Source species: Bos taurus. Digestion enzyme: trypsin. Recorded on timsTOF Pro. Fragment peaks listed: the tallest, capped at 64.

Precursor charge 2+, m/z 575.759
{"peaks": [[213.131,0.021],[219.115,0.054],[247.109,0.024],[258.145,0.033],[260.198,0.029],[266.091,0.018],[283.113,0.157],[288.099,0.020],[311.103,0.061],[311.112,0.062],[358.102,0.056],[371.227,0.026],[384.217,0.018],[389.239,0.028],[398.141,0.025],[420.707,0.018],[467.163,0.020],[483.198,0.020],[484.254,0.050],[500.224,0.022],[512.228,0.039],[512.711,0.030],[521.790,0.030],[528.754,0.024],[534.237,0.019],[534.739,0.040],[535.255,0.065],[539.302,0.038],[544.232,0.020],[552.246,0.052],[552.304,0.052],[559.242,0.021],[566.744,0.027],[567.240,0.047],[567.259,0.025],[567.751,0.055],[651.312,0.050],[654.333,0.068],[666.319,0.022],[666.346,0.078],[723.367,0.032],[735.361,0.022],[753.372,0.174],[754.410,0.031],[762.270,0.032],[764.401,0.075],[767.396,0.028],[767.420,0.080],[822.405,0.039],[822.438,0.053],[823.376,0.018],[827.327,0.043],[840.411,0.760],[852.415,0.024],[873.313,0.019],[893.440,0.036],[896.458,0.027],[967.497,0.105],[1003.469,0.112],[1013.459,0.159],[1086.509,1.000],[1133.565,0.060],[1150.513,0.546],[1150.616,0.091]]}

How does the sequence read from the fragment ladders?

The neutral mass of the precursor (m/z 575.759, 2+) is 1149.503 Da.

y series, read from the C-terminus, beginning at water plus a proton (19.018):
y2 260.198: +241.180 = perhaps K + L/I (order unknown)
y3 389.239: +129.041 = E
y4 552.304: +163.065 = Y
y5 666.346: +114.042 = N
y6 753.372: +87.026 = S
y7 840.411: +87.039 = S
y8 1003.469: +163.058 = Y
The last y ion falls 147.04 short of MH+, which corresponds to M(+15.99)

Start at 1.007 (a proton) and follow the b series from the N-terminus:
b2 311.103: +310.096 = perhaps M(+15.99) + Y (order unknown)
b3 398.141: +87.038 = S
b? 762.270: +364.129 = unidentified residues
The gap from the last b ion to the whole peptide (MH+, less water) is 370.23, which corresponds to unidentified residues

Combined: M[Oxidation]YSSNYE[241.180]. These steps give only the mass of each gap.

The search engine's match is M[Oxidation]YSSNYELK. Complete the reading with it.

241.180 Da is LK, whose residues add up to 241.179.
Whole peptide: calculated 1149.501 Da, measured 1149.503.

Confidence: confident
Identified fragments:
mz,ion
247.109,b2-CH4SO
260.198,y2
283.113,a2
311.103,b2
371.227,y3-H2O
389.239,y3
398.141,b3
420.707,y7++
467.163,b4-H2O
552.304,y4
566.744,p-H2O++
567.240,p-NH3++
666.346,y5
735.361,y6-H2O
753.372,y6
762.270,b6
822.405,y7-H2O
823.376,y7-NH3
840.411,y7
873.313,b7-H2O
1003.469,y8
1150.513,p